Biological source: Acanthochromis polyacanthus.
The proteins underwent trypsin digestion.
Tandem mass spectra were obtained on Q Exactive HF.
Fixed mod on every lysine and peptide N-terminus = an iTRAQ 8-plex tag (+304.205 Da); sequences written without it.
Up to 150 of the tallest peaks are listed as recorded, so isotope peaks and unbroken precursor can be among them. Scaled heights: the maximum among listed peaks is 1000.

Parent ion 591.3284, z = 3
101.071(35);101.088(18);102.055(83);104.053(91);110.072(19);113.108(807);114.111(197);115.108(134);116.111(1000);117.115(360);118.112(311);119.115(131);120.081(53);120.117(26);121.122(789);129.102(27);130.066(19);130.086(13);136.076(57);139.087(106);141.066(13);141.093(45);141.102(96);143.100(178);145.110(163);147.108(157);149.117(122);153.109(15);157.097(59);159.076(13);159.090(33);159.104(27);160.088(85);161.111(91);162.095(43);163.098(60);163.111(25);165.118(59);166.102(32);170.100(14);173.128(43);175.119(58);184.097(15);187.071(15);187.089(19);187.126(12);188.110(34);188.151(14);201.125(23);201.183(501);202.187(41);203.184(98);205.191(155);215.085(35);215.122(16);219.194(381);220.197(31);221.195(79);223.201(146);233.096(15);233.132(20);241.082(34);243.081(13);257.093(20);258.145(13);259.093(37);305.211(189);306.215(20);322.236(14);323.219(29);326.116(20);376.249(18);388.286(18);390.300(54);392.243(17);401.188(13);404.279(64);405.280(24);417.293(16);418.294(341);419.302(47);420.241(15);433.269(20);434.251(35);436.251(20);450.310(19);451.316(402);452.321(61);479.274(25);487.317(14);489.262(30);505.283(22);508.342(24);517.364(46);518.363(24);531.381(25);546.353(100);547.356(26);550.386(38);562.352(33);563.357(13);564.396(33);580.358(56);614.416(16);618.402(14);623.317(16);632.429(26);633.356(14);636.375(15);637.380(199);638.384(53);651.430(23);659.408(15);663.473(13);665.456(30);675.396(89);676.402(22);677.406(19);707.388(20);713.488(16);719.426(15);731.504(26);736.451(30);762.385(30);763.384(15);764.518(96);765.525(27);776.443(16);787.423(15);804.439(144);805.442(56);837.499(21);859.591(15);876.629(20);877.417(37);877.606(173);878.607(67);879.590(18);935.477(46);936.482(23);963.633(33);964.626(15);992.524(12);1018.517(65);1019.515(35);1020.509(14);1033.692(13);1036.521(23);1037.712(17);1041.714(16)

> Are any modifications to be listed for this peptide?
No reportable modification.

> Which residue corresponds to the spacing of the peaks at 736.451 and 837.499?
Gap: 101.048 | Match: threonine (T) | Residue mass: 101.048

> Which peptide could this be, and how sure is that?
LQEEMTVGEK (very strong, 99%)

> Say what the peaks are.
mz,ion
451.316,y1
580.358,y2
637.380,y3
736.451,y4
837.499,y5
418.294,b1
546.353,b2
675.396,b3
804.439,b4
935.477,b5
1036.521,b6
562.352,y2-H2O
719.426,y4-NH3
1018.517,b6-H2O
390.300,a1
776.443,a4
258.145,internal TVG
101.071,imm(Q)
102.055,imm(E)
104.053,imm(M)
305.211,cleaved tag
113.108,reporter
114.111,reporter
115.108,reporter
116.111,reporter
117.115,reporter
118.112,reporter
119.115,reporter
120.117,reporter
121.122,reporter
306.215,cleaved tag M+1
419.302,b1 M+1
452.321,y1 M+1
547.356,b2 M+1
563.357,y2-H2O M+1
638.384,y3 M+1
676.402,b3 M+1
677.406,b3 M+2
805.442,b4 M+1
936.482,b5 M+1
1019.515,b6-H2O M+1

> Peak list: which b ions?
b1, b2, b3, b4, b5 and b6.

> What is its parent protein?
Dynactin subunit 1 (A0A3Q1G6G9), residues 408 to 417 (other genes whose proteins hold it: 4).

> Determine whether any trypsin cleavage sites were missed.
Zero missed sites.

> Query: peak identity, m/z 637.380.
m/z 637.380 is assigned as y3, that is, the last 3 residues (GEK), charge 1+.